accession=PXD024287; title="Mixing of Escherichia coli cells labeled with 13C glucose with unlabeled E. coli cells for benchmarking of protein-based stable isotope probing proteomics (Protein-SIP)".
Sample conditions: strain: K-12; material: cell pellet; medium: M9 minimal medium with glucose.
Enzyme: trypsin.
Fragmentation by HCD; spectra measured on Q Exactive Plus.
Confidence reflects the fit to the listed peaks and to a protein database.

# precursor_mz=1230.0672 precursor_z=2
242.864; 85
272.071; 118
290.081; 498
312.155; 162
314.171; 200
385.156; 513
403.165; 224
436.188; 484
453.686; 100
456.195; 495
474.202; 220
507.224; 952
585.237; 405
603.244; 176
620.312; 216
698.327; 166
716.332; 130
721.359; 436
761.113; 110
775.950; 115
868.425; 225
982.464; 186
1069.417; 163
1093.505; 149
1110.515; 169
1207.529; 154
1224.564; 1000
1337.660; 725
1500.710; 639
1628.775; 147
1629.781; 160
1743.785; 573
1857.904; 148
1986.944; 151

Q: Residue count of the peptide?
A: 20 residues long.

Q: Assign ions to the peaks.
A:
y3 +C(+57.02)EK	436.188
y4 +A	507.224
y5 +L	620.312
y6 +T	721.359
y7 +F	868.425
y8 +N	982.464
y9 +Q	1110.515
y10 +N	1224.564
y11 +I	1337.660
y12 +Y	1500.710
y13 +Q	1628.775
y14 +D	1743.785
b2 +EC(+57.02)	290.081
b3 +L	403.165
b4 +A	474.202
b5 +E	603.244
b6 +L	716.332
y9-NH3	1093.505
y10-NH3	1207.529
b2-H2O	272.071
b3-H2O	385.156
b4-H2O	456.195
b5-H2O	585.237
b6-H2O	698.327
int LAE	314.171
y13 iso1	1629.781

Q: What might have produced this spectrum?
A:
* EC(+57.02)LAELDQYINQNFTLAC(+57.02)EK | 99%

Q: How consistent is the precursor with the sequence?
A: We calculate m/z 1230.0645, so the error is +2.2 ppm.

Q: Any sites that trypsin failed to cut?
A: The peptide contains none.

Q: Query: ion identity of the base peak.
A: The peak at m/z 1224.564 is y10: the last 10 residues (NQNFTLACEK), charge 1+.

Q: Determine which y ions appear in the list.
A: y3, y4, y5, y6, y7, y8, y9, y10, y11, y12, y13 and y14.